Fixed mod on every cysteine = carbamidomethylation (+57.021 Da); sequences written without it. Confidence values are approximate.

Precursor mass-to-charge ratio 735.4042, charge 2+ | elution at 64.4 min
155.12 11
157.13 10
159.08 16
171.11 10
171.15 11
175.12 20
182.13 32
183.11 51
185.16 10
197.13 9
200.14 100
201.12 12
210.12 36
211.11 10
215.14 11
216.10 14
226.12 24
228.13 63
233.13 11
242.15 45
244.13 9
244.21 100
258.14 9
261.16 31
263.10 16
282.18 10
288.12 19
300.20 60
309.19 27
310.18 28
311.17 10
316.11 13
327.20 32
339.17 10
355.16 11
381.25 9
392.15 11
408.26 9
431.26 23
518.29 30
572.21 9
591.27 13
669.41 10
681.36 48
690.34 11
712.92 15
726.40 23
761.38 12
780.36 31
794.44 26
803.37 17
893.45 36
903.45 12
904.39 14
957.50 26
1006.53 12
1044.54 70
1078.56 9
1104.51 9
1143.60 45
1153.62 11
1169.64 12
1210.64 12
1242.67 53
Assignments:
- a_2, 200.14
- y_9, 1044.54
- b_2, 228.13
- y_11, 1242.67
- y_6, 681.36
- y_10, 1143.60
- b_2-H2O, 210.12
- b_3, 327.20
- y_2, 261.16
- y_5, 518.29
- b_3-NH3, 310.18
- b_3-H2O, 309.19
- y_8, 957.50
- y_7, 794.44
- parent-H2O++, 726.40
- y_4, 431.26
- b_2-NH3, 211.11
- internal-GI, 171.11
- b_10-H2O, 1078.56
- y_2-NH3, 244.13
- b_4-H2O, 408.26
- internal-SGI, 258.14
Proposed peptides:
  QVVVSYIYSGINK (confidence 99%)
PTMs: none | Calculated monoisotopic mass: 1468.7926 Da | Matched intensity: 48% | Cleavages seen: 9 of 12 | Protein: COP9 signalosome complex subunit 3, putative (EHI_103560, C4LVK0) | Position in protein: 283-295 | Organism: Entamoeba histolytica | Precursor neutral mass: 1468.794 Da | Residues the ladder does not order: Q1-V2, G10-I11, N12-K13

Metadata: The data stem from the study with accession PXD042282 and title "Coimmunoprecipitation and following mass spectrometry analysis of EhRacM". Species: Entamoeba histolytica HM-1:IMSS. Conditions of this sample: strain: HM-1:IMSS; material: trophozoites; genotype: empty vector (pEhEx-HA mock); treatment: DSP crosslinking; medium: BIS medium; extract: anti-HA co-immunoprecipitation eluate. The sample was digested using trypsin. Measured on Orbitrap Fusion Lumos.